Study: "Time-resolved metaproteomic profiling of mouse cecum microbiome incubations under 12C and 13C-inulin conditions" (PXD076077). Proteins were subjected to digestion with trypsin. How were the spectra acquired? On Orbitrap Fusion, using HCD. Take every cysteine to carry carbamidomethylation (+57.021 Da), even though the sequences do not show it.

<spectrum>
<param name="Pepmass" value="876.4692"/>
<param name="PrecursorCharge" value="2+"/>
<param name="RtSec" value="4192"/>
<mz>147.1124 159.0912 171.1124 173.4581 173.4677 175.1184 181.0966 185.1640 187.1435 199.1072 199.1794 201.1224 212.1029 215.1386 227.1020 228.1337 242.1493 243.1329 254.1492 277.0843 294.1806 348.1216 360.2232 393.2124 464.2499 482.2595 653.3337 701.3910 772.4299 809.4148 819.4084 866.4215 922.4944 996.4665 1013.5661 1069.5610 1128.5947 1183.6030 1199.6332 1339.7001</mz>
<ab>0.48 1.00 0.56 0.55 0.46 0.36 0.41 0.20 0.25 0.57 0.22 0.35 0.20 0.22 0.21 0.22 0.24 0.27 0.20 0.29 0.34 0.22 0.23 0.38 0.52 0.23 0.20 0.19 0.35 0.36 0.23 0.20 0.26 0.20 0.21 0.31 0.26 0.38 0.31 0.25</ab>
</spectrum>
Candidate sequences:
#1 [Gln->pyro-Glu]-QVVTAAADGAIAAVQVER | probable
PTMs: cyclisation to pyroglutamate on the N-terminus
Chemical formula: C75H126N22O26
Backbone bonds with an ion: 7 of 17
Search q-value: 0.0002
Measured neutral mass: 1750.924 Da
Residues the ladder does not order: Q1-A5, G9-I11, A13-E17
Ion assignments: 175.1184 -> y1, 242.1493 -> int. GAI, 393.2124 -> b4-H2O, 464.2499 -> b5-H2O, 482.2595 -> b5, 701.3910 -> y6, 772.4299 -> y7, 1013.5661 -> y10, 1128.5947 -> y11, 1199.6332 -> y12
Probably co-isolated: PTLTGVNFIFNNSSIK, charge 2, m/z 876.47; its peaks: 147.1124 -> y1, 199.1072 -> b2, 809.4148 -> y7, 922.4944 -> y8, 1069.5610 -> y9, 1183.6030 -> y10, 1339.7001 -> y12